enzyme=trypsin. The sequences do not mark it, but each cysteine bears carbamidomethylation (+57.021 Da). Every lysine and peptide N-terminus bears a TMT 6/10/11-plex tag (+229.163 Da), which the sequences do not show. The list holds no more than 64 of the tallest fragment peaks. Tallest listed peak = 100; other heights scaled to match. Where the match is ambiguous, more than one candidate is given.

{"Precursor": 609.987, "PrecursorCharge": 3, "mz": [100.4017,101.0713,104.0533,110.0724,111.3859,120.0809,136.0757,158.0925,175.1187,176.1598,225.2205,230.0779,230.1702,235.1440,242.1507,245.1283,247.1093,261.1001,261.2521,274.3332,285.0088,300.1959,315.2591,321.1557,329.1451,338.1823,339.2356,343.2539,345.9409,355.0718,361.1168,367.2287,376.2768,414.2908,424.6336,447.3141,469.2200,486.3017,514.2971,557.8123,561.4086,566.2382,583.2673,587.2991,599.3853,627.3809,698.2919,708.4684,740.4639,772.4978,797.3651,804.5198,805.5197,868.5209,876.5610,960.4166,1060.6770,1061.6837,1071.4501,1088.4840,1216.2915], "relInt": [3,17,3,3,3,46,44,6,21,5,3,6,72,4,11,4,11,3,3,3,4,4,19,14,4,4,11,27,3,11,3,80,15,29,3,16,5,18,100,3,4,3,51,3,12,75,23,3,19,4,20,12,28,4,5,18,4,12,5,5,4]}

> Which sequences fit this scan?
HFIIQYVDNMYR [confident, 99%]

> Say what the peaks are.
101.07 -> immonium Q, 104.05 -> immonium M, 110.07 -> immonium H, 120.08 -> immonium F, 136.08 -> immonium Y, 158.09 -> y1-NH3, 175.12 -> y1, 230.08 -> int DN, 230.17 -> intact tag, 242.15 -> int IQ, 321.16 -> y2-NH3, 329.15 -> int VDN, 338.18 -> y2, 339.24 -> a1, 361.12 -> int DNM, 367.23 -> b1, 469.22 -> y3, 486.30 -> a2, 514.30 -> b2, 566.24 -> y4-NH3, 583.27 -> y4, 599.39 -> a3, 627.38 -> b3, 698.29 -> y5, 740.46 -> b4, 797.37 -> y6, 868.52 -> b5, 960.42 -> y7, 1071.45 -> y8-NH3, 1088.48 -> y8